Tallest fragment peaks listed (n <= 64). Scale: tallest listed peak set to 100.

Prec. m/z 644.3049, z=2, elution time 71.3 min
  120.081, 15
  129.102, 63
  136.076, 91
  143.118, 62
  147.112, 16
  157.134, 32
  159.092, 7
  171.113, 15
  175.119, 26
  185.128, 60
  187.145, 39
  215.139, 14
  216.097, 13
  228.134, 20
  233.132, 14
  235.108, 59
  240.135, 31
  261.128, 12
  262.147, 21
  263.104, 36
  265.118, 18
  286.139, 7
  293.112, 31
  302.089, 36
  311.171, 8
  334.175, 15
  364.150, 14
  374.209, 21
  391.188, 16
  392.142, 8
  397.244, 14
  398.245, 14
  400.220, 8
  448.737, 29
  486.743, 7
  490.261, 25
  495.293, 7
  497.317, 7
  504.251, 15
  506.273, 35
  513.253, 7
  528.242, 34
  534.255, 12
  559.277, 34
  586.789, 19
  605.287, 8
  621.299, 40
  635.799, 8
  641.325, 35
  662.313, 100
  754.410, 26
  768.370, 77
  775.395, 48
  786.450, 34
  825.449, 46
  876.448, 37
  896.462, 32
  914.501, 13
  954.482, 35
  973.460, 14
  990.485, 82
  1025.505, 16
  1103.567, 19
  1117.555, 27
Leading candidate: DFEKFDVMTR 99%
Chemical formula: C57H86N14O18S
Precursor error: -1.0 ppm
Bonds covered: 7 of 9
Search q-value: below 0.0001
Observed mass: 1286.595 Da
Order taken from the database: V7-T9
Ions assigned:
175.119 → y1+
506.273 → y4+
621.299 → y5+
768.370 → y6+
896.462 → y7+
448.737 → y7++
1025.505 → y8+
513.253 → y8++
586.789 → y9++
263.104 → b2+
392.142 → b3+
504.251 → y8-H2O++
235.108 → a2+
364.150 → a3+
635.799 → parent-NH3++
490.261 → int(KFDV)
120.081 → imm(F)
Another precursor seems to contribute: GIYEAILHEDK (2+, m/z 644.33): y1+ 147.112, b2+ 171.113, b3+ 334.175, y4+ 528.242, b5+ 534.255, y5+ 641.325, y6+ 754.410, y8+ 954.482

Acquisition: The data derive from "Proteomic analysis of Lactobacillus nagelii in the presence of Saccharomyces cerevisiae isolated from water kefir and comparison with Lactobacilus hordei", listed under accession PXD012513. Label-free proteomics of water kefir lactic acid bacteria (Lactobacillus nagelii and Lactobacillus hordei) grown alone or in co-culture with Saccharomyces cerevisiae, to predict metabolic exchange between bacteria and yeast. Cultures were grown in water kefir medium for 10 h in triplicate; this dataset holds a single-culture L. hordei run. Sample details: organism: Liquorilactobacillus hordei; strain: TMW 1.1822; material: whole culture cells; treatment: none (single culture); time: 10 hour; medium: water kefir medium. The proteins were cleaved with trypsin. Recorded with HCD fragmentation (instrument: Q Exactive HF).